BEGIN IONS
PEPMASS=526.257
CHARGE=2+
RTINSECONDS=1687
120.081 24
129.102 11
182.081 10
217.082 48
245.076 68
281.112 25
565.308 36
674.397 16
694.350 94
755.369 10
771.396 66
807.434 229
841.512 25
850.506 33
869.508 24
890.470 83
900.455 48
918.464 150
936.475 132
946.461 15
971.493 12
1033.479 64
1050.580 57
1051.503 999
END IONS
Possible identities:
  DEIERKFD (high, 99%)
Modified residues: none | Calculated monoisotopic mass: 1050.4982 Da | Bond coverage: 6 of 7 | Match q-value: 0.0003 | Species: Homo sapiens
Fragment matches:
* 1051.503 = precursor
* 807.434 = y6
* 918.464 = b7
* 936.475 = y7
* 694.350 = y5
* 890.470 = a7
* 245.076 = b2
* 771.396 = b6
* 900.455 = b7-18
* 217.082 = a2
* 565.308 = y4
* 281.112 = y2
* 120.081 = imm. F

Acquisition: Material from Homo sapiens was analysed. Experimental condition: strain: C8166; material: T cell line cells; treatment: HIV-1 IIIB infection; extract: HLA class I-bound peptides (W6/32 immunoprecipitation). Data were acquired on peptides that had not been treated with a protease. Instrument used: Orbitrap Fusion Lumos.